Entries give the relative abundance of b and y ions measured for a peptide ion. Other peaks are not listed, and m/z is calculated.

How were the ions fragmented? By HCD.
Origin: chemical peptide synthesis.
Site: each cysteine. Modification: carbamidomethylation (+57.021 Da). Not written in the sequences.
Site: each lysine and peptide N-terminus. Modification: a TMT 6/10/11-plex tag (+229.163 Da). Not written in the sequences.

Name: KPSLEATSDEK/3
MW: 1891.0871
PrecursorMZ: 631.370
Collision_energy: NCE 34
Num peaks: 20
294.218 35 b1++
376.276 35 y1
386.260 17 b3++
404.716 4 y5++
442.802 21 b4++
505.318 58 y2
507.323 100 b5++
542.842 61 b6++
587.428 30 b1
593.366 48 b7++
620.345 28 y3
636.882 13 b8++
653.340 7 y10++
694.395 52 b9++
707.377 40 y4
758.917 15 b10++
808.425 37 y5
879.462 27 y6
1008.505 8 y7
1305.674 16 y10

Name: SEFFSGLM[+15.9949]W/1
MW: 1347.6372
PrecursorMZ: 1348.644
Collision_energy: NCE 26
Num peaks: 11
317.202 4 b1
352.133 4 y2
446.245 16 b2
593.313 23 b3
740.382 48 b4
756.339 3 y6
827.414 40 b5
884.435 34 b6
903.407 3 y7
997.519 100 b7
1144.555 55 b8

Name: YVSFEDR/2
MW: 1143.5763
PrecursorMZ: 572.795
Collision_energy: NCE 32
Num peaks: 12
175.119 100 y1
290.146 77 y2
393.234 25 b1
419.188 1 y3
492.302 20 b2
566.257 2 y4
579.334 20 b3
653.289 10 y5
726.402 17 b4
752.357 15 y6
855.445 40 b5
970.472 39 b6

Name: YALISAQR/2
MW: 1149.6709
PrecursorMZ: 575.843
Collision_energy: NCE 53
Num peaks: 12
175.119 91 y1
303.178 20 y2
374.215 7 y3
393.234 77 b1
461.247 6 y4
464.271 100 b2
574.331 2 y5
577.355 51 b3
687.415 2 y6
690.439 8 b4
758.452 2 y7
777.471 2 b5

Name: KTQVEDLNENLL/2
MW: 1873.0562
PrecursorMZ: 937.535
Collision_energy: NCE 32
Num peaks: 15
245.186 4 y2
580.340 100 b6++
587.428 9 b1
636.882 27 b7++
688.476 3 b2
693.903 49 b8++
758.425 54 b9++
815.446 61 b10++
871.988 10 b11++
915.603 6 b4
1044.645 5 b5
1159.672 12 b6
1272.756 4 b7
1386.799 3 b8
1515.842 1 b9